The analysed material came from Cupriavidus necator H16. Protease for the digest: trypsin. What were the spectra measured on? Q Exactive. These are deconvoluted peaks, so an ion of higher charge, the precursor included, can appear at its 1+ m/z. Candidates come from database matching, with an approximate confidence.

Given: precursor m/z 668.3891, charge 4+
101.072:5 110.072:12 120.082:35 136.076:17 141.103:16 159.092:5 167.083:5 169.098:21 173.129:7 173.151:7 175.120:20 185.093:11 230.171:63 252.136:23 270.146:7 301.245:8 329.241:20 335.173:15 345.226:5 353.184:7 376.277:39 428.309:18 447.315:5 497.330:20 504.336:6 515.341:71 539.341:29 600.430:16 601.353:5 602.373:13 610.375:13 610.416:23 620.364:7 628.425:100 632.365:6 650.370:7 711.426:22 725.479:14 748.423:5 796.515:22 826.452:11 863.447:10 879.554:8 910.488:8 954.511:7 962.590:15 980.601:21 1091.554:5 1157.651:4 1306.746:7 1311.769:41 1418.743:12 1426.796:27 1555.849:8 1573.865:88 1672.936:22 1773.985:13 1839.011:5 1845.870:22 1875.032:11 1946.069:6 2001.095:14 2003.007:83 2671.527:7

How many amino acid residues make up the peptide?
18 residues long.

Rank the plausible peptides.
[+229.1629]-VVSIPATTVFDK[+229.1629]QDTAYK[+229.1629]
Conf.: 99%

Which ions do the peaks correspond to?
101.072 [Imm-Q], 120.082 [Imm-F], 136.076 [Imm-Y], 141.103 [int PA-CO], 169.098 [int PA], 230.171 [intact tag], 252.136 [int PAT-H2O], 270.146 [int PAT], 301.245 [a1+], 329.241 [b1+], 376.277 [y1+], 428.309 [b2+], 497.330 [b3-H2O+], 515.341 [b3+], 539.341 [y2+], 600.430 [a4+], 601.353 [int DK[+229.1629]Q], 610.375 [y3+], 610.416 [b4-H2O+], 620.364 [int FDK[+229.1629]], 628.425 [b4+], 711.426 [y4+], 725.479 [b5+], 748.423 [y16+++], 796.515 [b6+], 826.452 [y5+], 879.554 [b7-H2O+], 954.511 [y6+], 980.601 [b8-H2O+], 1311.769 [y7+], 1426.796 [y8+], 1555.849 [y9-H2O+], 1573.865 [y9+], 1672.936 [y10+], 1773.985 [y11+], 1875.032 [y12+], 1946.069 [y13+]

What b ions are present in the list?
b1, b2, b3, b4, b5 and b6.

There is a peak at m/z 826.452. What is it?
m/z 826.452 represents y5+, namely the last 5 residues (DTAYK), charge 1+.

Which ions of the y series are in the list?
y1, y2, y3, y4, y5, y6, y7, y8, y9, y10, y11, y12, y13 and y16.

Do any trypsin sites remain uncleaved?
The chain stayed uncut after K12, which makes 1.